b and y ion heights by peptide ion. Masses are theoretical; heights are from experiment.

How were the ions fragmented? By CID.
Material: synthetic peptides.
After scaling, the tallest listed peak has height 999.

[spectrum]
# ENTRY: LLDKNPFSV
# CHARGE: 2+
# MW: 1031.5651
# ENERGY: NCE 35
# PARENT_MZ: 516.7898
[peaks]
205.118, 170 <y2>
227.175, 324 <b2>
341.200, 19 <b6²⁺>
342.202, 53 <b3>
346.192, 2 <y6²⁺>
352.187, 10 <y3>
403.706, 61 <y7²⁺>
414.734, 37 <b7²⁺>
449.239, 203 <y4>
458.250, 430 <b8²⁺>
460.248, 35 <y8²⁺>
470.297, 50 <b4>
563.282, 50 <y5>
584.340, 107 <b5>
681.393, 13 <b6>
691.377, 66 <y6>
806.404, 999 <y7>
828.461, 369 <b7>
915.493, 70 <b8>
919.488, 41 <y8>

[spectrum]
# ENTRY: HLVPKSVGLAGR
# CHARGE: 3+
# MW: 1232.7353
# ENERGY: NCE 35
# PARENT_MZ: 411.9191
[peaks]
116.574, 1 <y2²⁺>
126.079, 2 <b2²⁺>
152.092, 4 <y3²⁺>
175.119, 32 <y1>
208.634, 7 <y4²⁺>
224.139, 19 <b4²⁺>
232.140, 52 <y2>
237.145, 10 <y5²⁺>
251.150, 311 <b2>
286.679, 34 <y6²⁺>
288.187, 161 <b5²⁺>
303.178, 190 <y3>
330.195, 51 <y7²⁺>
350.219, 369 <b3>
381.237, 179 <b7²⁺>
394.243, 230 <y8²⁺>
416.262, 124 <y4>
442.769, 389 <y9²⁺>
447.271, 54 <b4>
466.290, 37 <b9²⁺>
473.283, 999 <y5>
492.303, 391 <y10²⁺>
501.808, 25 <b10²⁺>
530.319, 32 <b11²⁺>
548.846, 248 <y11²⁺>
572.352, 231 <y6>
575.366, 219 <b5>
659.383, 227 <y7>
662.398, 11 <b6>
761.467, 3 <b7>
787.478, 9 <y8>
818.488, 2 <b8>
884.531, 17 <y9>

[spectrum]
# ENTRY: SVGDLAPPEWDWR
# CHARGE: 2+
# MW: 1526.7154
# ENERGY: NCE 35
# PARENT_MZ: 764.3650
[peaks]
244.129, 2 <b3>
359.156, 23 <b4>
361.198, 41 <y2>
472.240, 31 <b5>
476.225, 12 <y3>
493.230, 57 <y7²⁺>
528.749, 2 <y8²⁺>
543.277, 200 <b6>
585.291, 2 <y9²⁺>
640.330, 10 <b7>
642.804, 4 <y10²⁺>
662.305, 26 <y4>
671.315, 21 <y11²⁺>
737.383, 4 <b8>
791.347, 3 <y5>
866.425, 18 <b9>
888.400, 27 <y6>
985.453, 999 <y7>
1052.505, 11 <b10>
1056.490, 135 <y8>
1167.532, 36 <b11>
1169.574, 19 <y9>
1284.601, 2 <y10>
1341.622, 8 <y11>
1353.611, 5 <b12>

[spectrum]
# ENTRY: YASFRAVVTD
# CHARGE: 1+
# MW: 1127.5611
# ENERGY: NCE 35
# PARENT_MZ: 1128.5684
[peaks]
322.140, 3 <b3>
334.161, 1 <y3>
433.229, 5 <y4>
469.208, 3 <b4>
504.266, 5 <y5>
625.309, 362 <b5>
660.367, 36 <y6>
696.346, 109 <b6>
795.415, 192 <b7>
807.436, 112 <y7>
894.468, 423 <y8>
894.483, 423 <b8>
965.505, 48 <y9>
995.531, 999 <b9>

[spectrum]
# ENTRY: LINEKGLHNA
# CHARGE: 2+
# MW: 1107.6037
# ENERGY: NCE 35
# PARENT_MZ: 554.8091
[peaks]
204.098, 26 <y2>
227.175, 56 <b2>
256.135, 2 <y5²⁺>
320.182, 1 <y6²⁺>
328.192, 10 <b6²⁺>
341.157, 50 <y3>
341.218, 50 <b3>
441.725, 196 <y8²⁺>
453.264, 99 <b8²⁺>
454.241, 85 <y4>
470.261, 38 <b4>
498.267, 76 <y9²⁺>
510.285, 999 <b9²⁺>
511.262, 407 <y5>
598.356, 10 <b5>
639.357, 40 <y6>
655.377, 37 <b6>
768.400, 52 <y7>
768.461, 52 <b7>
882.443, 133 <y8>
905.520, 87 <b8>
995.527, 1 <y9>
1019.563, 8 <b9>

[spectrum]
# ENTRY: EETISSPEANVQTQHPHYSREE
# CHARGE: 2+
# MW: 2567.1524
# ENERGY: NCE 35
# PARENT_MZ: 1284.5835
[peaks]
433.204, 16 <y3>
473.224, 6 <b4>
520.236, 59 <y4>
647.288, 4 <b6>
683.299, 80 <y5>
706.321, 5 <y11²⁺>
744.341, 2 <b7>
755.855, 1 <y12²⁺>
820.358, 65 <y6>
826.382, 1 <b15²⁺>
848.395, 44 <y14²⁺>
873.384, 14 <b8>
874.908, 4 <b16²⁺>
912.917, 7 <y15²⁺>
917.411, 999 <y7>
944.421, 9 <b9>
1054.470, 310 <y8>
1058.464, 6 <b10>
1068.485, 3 <b19²⁺>
1105.017, 32 <y19²⁺>
1155.541, 179 <y20²⁺>
1157.532, 32 <b11>
1182.529, 69 <y9>
1211.057, 51 <b21²⁺>
1283.576, 1 <y10>
1386.638, 9 <b13>
1411.635, 125 <y11>
1510.703, 77 <y12>
1514.697, 16 <b14>
1624.746, 82 <y13>
1651.756, 251 <b15>
1695.783, 100 <y14>
1748.809, 9 <b16>
1824.826, 12 <y15>
1885.868, 35 <b17>
1921.879, 87 <y16>

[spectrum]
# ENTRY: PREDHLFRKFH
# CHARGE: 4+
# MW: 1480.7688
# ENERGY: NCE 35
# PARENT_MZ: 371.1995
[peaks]
127.584, 3 <b2²⁺>
156.077, 155 <y1>
192.106, 24 <b3²⁺>
196.452, 1 <y4³⁺>
212.435, 8 <b5³⁺>
216.124, 3 <y3²⁺>
245.475, 9 <y5³⁺>
249.619, 340 <b4²⁺>
254.161, 134 <b2>
283.169, 21 <y6³⁺>
294.174, 19 <y4²⁺>
299.152, 20 <b7³⁺>
303.145, 36 <y2>
318.148, 324 <b5²⁺>
328.856, 892 <y7³⁺>
351.186, 106 <b8³⁺>
367.708, 5 <y5²⁺>
374.690, 23 <b6²⁺>
383.204, 227 <b3>
393.884, 139 <b9³⁺>
410.212, 10 <y9³⁺>
424.250, 906 <y6²⁺>
431.240, 92 <y3>
442.907, 999 <b10³⁺>
448.225, 10 <b7²⁺>
462.246, 67 <y10³⁺>
492.780, 347 <y7²⁺>
498.231, 395 <b4>
526.275, 19 <b8²⁺>
550.293, 19 <y8²⁺>
587.341, 17 <y4>
590.323, 26 <b9²⁺>
614.815, 12 <y9²⁺>
635.290, 96 <b5>
734.410, 19 <y5>
748.374, 1 <b6>
847.494, 9 <y6>